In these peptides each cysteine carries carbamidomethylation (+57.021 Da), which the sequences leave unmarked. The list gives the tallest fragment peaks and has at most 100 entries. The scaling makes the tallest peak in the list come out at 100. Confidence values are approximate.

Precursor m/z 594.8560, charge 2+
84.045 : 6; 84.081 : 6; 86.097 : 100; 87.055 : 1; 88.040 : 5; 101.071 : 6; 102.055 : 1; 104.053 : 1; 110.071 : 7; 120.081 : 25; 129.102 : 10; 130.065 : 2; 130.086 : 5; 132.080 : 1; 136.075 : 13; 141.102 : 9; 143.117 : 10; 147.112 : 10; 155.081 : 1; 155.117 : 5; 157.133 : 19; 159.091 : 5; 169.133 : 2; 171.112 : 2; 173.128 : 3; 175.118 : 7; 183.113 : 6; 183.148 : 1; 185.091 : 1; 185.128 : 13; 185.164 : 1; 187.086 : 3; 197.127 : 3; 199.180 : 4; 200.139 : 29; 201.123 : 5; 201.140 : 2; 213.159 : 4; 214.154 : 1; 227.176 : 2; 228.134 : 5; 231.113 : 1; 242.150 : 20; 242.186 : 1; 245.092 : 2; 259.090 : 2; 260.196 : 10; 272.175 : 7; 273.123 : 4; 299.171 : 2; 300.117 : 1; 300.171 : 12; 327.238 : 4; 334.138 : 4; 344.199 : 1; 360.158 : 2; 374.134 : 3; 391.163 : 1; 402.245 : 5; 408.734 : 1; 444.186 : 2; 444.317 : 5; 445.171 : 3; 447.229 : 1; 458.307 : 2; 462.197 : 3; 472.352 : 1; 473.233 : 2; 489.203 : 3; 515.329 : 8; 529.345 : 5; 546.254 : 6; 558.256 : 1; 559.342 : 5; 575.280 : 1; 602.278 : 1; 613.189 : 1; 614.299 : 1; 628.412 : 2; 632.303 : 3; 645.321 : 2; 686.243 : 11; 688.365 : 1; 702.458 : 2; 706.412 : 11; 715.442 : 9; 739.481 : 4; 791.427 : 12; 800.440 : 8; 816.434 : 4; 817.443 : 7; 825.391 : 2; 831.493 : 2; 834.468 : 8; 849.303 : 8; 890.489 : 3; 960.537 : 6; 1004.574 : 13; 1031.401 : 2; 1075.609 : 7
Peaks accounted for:
147.112	y1+ +K
260.196	y2+ +L
444.317	y4+ +AI
559.342	y5+ +D
706.412	y6+ +F
834.468	y7+ +Q
1004.574	y9+ +GI
1075.609	y10+ +A
185.128	b2+ +IA
242.150	b3+ +G
129.102	y1-H2O+
130.086	y1-NH3+
242.186	y2-H2O+
817.443	y7-NH3+
408.734	y7-H2O++
157.133	a2+
214.154	a3+
143.117	internal GI-CO
171.112	internal GI
199.180	internal IL-CO
227.176	internal IL
299.171	internal GIQ
334.138	internal FDA
391.163	internal QFD
462.197	internal QFDA
84.045	imm(Q-NH3)
84.081	imm(K-NH3)
86.097	imm(L/I)
88.040	imm(D)
101.071	imm(Q)
120.081	imm(F)
Likeliest peptide: IAGIQFDAILK (99%)
Chemical formula: C56H93N13O15; Theoretical neutral mass: 1187.6914 Da; Error: +5.1 ppm; Intensity explained: 53%; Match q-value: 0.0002; From protein: Uncharacterized protein (MEDL_22469, A0A8S3RTR0); Protein's organism: Mytilus edulis; Neutral mass: 1187.697 Da; Order not shown by the fragments: A8-I9

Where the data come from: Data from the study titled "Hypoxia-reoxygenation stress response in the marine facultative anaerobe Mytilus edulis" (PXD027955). Origin (species): Mytilus edulis. The digestion used trypsin. Analysis was carried out on Q Exactive.